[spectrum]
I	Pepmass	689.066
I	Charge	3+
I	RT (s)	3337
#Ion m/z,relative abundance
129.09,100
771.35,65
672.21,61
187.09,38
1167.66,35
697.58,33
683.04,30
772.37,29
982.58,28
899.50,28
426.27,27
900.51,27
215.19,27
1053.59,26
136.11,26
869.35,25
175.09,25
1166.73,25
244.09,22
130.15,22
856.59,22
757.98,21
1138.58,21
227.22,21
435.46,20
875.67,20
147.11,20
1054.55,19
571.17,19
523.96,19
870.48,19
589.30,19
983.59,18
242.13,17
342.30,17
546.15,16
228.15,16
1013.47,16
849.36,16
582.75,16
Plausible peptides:
* TIVERAAQLAIKVTNPNAR [secure]
Calculated monoisotopic mass: 2064.1804 Da; Backbone bonds with an ion: 8 of 18; Order not fixed by the main ion series: T1-I2, V3-Q8, L9-A10, N15-A18
Identified fragments: 771.35 y7 | 672.21 y6 | 187.09 a2 | 697.58 b13^2 | 683.04 precursor-H2O^3 | 772.37 y7+i | 982.58 b9 or y18^2 | 899.50 y8 | 215.19 b2 | 1053.59 b10 | 869.35 b8 | 175.09 y1 | 1166.73 b11 | 435.46 b8^2 | 1054.55 b10+i | 571.17 y5 | 342.30 y3-H2O

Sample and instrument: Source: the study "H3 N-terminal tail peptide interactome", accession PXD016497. The biological material was derived from Xenopus laevis. Conditions of this sample: material: egg extract; extract: biotinylated H3.3 N-terminal tail peptide pull-down, streptavidin beads. The enzyme used for digestion was trypsin. MS2 spectra: HCD, acquired on Orbitrap Fusion. Fragments were measured at unit resolution, so match them within 0.5 m/z.